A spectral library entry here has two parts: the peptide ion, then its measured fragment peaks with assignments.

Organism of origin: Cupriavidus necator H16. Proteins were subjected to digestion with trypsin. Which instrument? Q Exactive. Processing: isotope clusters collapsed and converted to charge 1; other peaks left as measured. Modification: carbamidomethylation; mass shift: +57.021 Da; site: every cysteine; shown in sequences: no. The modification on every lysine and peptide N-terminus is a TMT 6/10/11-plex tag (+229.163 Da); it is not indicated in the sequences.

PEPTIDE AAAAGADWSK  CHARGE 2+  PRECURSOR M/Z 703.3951
101.07  5%
104.05  4%
110.07  7%
112.09  3%
136.08  2%
143.12  2%
158.09  4%
159.09  2% "immonium W"
173.15  7%
175.12  10%
176.16  4%
186.09  2%
186.15  5%
188.16  3%
230.17  70% "whole tag"
262.15  2%
273.21  13% "a1"
301.21  25% "b1"
344.25  4% "a2"
359.21  3%
361.75  2%
372.25  13% "b2"
376.28  22% "y1"
386.30  3%
414.29  10%
416.26  3%
443.28  14% "b3"
463.31  8% "y2"
489.36  2%
505.32  4%
507.28  5%
514.32  8% "b4"
571.34  4% "b5"
638.32  2%
639.89  4%
642.39  2%
642.40  2%
649.39  19% "y3"
659.35  5%
694.40  7% "prec-H2O²⁺"
694.91  10%
718.47  2%
731.42  4%
746.38  5%
757.40  18% "b7"
764.41  5% "y4"
810.37  11%
892.47  8% "y6"
938.42  2%
943.49  3% "b8"
963.51  7% "y7"
974.50  2%
1030.53  3% "b9"
1034.55  5% "y8"
1105.59  7% "y9"
1176.63  5%
1176.67  4%
1230.64  3%
1232.67  5%
1236.68  4%
1248.66  23%
1250.69  20%
1405.80  100% "prec"
1634.87  3%
Posterior probability: 99%

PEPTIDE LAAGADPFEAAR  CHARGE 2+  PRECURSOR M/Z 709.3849
101.07  3%
102.06  3% "immonium E"
110.07  8%
112.09  4% "immonium R-NH3"
115.09  4%
116.07  3%
120.08  7% "immonium F"
136.08  8%
143.12  4%
158.09  7% "y1-NH3"
169.13  3%
173.15  6%
175.12  26% "y1"
186.15  5%
197.13  3%
207.13  4%
216.14  5%
217.13  6% "internal PF-CO"
229.13  4% "y2-NH3"
230.17  60% "whole tag"
244.13  3%
245.13  6% "internal PF"
300.17  3% "y3-NH3"
315.26  16% "a1"
317.19  12% "y3"
343.26  24% "b1"
374.17  10% "internal PFE"
376.28  19%
386.30  4% "a2"
414.29  15% "b2"
445.21  4% "internal PFEA"
475.35  4%
485.33  8% "b3"
499.35  3%
542.35  5% "b4"
562.36  7%
582.38  3%
613.39  6% "b5"
639.41  4%
643.36  3%
673.33  5% "y6-NH3"
690.36  100% "y6"
714.44  20%
728.42  51% "b6"
732.45  4%
772.49  10%
825.47  6% "b7"
863.49  6%
902.54  3%
920.56  19%
933.44  3% "y9"
942.51  4%
948.55  21%
991.59  3%
1004.48  4% "y10"
1019.59  9%
1036.62  5%
1075.52  9% "y11"
1119.65  3%
1148.65  8%
1188.60  3%
1259.64  5%
1262.65  19%
1417.76  48% "prec"
Posterior probability: 99%

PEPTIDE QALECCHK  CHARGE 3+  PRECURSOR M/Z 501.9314
101.07  11% "immonium Q"
102.06  16% "immonium E"
110.07  63% "immonium H"
112.09  9%
116.02  7%
120.08  9%
133.04  51% "immonium C(cam)"
136.08  8%
143.12  18%
156.08  5%
158.09  6%
167.08  5%
171.11  5%
172.11  4%
173.15  9%
175.12  25%
177.10  4%
178.07  8%
186.15  7%
195.08  5%
198.12  4%
216.10  4%
230.17  87% "whole tag"
330.24  5% "a1"
358.23  24% "b1"
359.22  5%
376.28  100% "y1"
386.26  4%
401.27  6% "a2"
429.27  53% "b2"
473.33  6%
489.36  10%
513.34  66% "y2"
514.35  7% "a3"
542.35  44% "b3"
573.32  6%
573.76  5%
618.40  7%
643.40  7% "a4"
644.36  5%
656.34  5% "y3-NH3"
671.40  46% "b4"
673.37  22% "y3"
740.42  7%
803.43  8% "a5"
831.43  14% "b5"
833.40  15% "y4"
882.58  8%
900.45  5%
901.63  8%
941.71  5%
944.43  5% "y5-H2O"
962.45  6% "y5"
963.46  9% "a6"
991.46  5% "b6"
1001.57  12%
1001.64  11%
1330.77  18%
1348.66  18%
1348.78  10%
1485.90  28%
1502.78  24%
1502.91  17%
1504.78  19%
Posterior probability: 99%